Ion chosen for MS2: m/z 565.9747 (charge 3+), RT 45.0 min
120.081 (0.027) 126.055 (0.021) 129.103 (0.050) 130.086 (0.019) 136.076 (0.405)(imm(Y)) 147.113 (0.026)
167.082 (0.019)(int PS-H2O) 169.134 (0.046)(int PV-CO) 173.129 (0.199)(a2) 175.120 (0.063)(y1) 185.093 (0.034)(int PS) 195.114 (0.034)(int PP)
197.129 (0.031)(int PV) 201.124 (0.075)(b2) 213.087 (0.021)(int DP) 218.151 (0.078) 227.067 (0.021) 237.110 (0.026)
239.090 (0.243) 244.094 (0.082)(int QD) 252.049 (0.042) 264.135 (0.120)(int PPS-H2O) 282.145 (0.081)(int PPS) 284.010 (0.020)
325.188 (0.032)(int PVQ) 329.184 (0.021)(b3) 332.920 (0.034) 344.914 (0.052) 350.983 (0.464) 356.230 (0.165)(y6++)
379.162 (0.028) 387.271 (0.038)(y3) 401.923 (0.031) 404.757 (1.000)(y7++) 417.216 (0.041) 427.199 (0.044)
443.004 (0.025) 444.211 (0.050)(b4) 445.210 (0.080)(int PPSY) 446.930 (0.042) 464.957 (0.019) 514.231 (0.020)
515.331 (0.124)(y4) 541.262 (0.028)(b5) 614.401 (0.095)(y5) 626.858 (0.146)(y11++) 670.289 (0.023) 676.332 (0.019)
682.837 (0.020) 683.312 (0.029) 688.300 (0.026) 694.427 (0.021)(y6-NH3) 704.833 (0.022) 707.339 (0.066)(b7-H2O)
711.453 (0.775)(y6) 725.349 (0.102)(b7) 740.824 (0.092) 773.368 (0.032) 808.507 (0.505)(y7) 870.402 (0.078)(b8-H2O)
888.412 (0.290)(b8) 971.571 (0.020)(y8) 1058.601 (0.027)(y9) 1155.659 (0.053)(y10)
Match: SLQDPPSYPPVQVIR [0.99]
Modifications: none
Calculated monoisotopic mass: 1694.8992 Da
Mass error: +1.8 ppm
Cleavages seen: 12 of 14
From protein: Transmembrane protein 44 (TMEM44, Q2T9K0)
Residues: 406-420
Observed mass: 1694.902 Da
Residues the ladder does not order: S1-L2, V13-I14

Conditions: This sample is of Homo sapiens origin. Peptide fragmentation: HCD.